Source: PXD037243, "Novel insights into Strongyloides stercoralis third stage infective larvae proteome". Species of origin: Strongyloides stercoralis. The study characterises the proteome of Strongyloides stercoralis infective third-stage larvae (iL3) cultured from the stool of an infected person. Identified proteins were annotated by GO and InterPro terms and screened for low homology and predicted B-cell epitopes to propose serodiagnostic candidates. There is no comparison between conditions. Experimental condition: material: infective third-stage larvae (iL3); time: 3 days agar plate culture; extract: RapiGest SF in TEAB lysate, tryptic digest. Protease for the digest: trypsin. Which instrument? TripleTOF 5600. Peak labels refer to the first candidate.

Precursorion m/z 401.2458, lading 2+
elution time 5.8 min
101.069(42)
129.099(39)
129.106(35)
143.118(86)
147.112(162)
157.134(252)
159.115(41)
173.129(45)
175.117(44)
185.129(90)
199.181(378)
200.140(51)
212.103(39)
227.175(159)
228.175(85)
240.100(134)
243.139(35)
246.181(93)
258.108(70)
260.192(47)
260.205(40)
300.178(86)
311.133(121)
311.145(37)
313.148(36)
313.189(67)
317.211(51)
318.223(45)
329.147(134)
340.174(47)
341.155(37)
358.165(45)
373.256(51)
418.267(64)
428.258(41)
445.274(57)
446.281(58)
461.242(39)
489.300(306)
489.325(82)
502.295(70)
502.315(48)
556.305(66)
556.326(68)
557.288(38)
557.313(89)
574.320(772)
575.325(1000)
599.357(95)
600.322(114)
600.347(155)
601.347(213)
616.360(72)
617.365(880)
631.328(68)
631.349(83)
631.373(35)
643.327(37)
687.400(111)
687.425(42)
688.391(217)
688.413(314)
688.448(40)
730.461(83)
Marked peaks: y1 +K = 147.112 | y2 +I = 260.192 | y4 +SA = 418.267 | y5 +A = 489.300 | y6 +Q = 617.365 | b2 +AL = 185.129 | b3 +Q = 313.189 | y6-H2O = 599.357 | y6-NH3 = 600.347 | y6-H2O(2+) = 300.178 | a2 = 157.134
Rank 1: ALQASAIK
Chance of being right: 80%
Close rivals: LAQALSAK [20%]